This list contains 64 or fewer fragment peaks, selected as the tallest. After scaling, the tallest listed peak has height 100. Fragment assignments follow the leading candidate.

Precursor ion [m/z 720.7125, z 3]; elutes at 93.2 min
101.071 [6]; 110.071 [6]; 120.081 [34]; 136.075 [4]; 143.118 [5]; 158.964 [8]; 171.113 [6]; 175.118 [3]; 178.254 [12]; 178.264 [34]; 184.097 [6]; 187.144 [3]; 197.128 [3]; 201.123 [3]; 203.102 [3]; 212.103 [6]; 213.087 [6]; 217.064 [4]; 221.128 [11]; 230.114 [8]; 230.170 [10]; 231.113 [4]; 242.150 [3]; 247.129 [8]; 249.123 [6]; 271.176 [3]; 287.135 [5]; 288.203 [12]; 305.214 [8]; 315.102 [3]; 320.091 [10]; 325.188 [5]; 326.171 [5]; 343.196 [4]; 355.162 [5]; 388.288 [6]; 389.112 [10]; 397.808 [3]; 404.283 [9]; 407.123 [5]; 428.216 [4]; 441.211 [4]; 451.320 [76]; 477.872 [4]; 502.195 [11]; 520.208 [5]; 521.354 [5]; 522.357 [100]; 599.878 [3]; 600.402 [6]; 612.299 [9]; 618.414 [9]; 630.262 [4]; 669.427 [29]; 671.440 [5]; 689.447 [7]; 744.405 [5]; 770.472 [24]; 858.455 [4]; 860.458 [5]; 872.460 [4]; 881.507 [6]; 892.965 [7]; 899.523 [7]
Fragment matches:
101.071  immonium Q
120.081  immonium F
143.118  int GL-CO
171.113  int GL
201.123  int SL
212.103  int QT-H2O
221.128  int TF-CO
230.114  int QT
231.113  int TF-H2O
242.150  int LQ
249.123  int TF
287.135  int TQG
305.214  cleaved tag
320.091  b(3)
325.188  int LQT-H2O
343.196  int LQT
389.112  b(4)-H2O
407.123  b(4)
428.216  int QGLE
451.320  y(1)
502.195  b(5)-H2O
520.208  b(5)
522.357  y(2)
630.262  b(6)-H2O
669.427  y(3)
770.472  y(4)
881.507  y(5)-H2O
899.523  y(5)
Assignment: DGM[Oxidation]SLQTLTQGLETFAK[TMTpro]
Conf.: firm
Chemical formula: C87[13C]7H155N21[15N]2O32S
Theoretical neutral mass: 2159.1105 Da
Precursor error: +2.4 ppm
Matched intensity: 63%
Source protein: Magnesium-dependent phosphatase 1 (Mdp1, Q9D967)
Residues: 143-159
Stretches of unproven order: D1-M3, Q6-L12

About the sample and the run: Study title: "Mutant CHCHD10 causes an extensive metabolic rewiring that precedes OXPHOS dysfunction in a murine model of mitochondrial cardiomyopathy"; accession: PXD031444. Species: Mus musculus. Experimental condition: material: heart. Digestion of the proteins employed trypsin. Setup: Orbitrap Fusion Lumos, HCD.